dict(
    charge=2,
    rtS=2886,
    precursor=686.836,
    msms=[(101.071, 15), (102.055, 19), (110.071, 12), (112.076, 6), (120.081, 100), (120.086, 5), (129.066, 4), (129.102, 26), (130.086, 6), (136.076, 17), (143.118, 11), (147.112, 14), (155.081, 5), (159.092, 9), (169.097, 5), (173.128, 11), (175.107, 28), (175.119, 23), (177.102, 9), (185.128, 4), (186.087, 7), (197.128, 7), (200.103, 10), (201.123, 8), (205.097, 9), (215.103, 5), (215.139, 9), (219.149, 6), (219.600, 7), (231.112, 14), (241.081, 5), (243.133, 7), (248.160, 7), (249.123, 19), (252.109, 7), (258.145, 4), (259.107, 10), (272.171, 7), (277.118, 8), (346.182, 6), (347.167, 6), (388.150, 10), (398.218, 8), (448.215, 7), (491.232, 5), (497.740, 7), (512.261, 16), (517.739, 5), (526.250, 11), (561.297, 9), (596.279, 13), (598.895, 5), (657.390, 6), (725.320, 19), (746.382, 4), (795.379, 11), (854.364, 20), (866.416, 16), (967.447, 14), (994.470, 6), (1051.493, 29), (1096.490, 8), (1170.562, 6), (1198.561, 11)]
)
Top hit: FLHNPDAAQGFVG (confident)
Calculated mass: 1371.6571 Da | Share of listed intensity explained: 38% | Cleavages seen: 7 of 12 | Protein: Methanethiol oxidase (SELENBP1, Q13228) | Protein positions: 255-267 | Peptide ends: one end was not made by the enzyme | Order not fixed by the main ion series: F1-H3, P5-A7, V12-G13
Peak assignments: 175.107 [y2], 398.218 [b3], 512.261 [b4], 795.379 [b7], 866.416 [b8], 994.470 [b9], 497.740 [b9++], 1051.493 [b10], 526.250 [b10++], 1198.561 [b11], 517.739 [b10-NH3++], 1170.562 [a11], 101.071 [imm. Q], 110.071 [imm. H], 120.081 [imm. F]

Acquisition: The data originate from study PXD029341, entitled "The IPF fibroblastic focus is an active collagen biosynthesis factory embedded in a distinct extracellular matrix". The biological source of the sample is Homo sapiens. Sample conditions: material: lung tissue, laser capture microdissected; clinical group: non-fibrotic control. Digestion protease: trypsin. How were the spectra acquired? On Q Exactive HF, using HCD.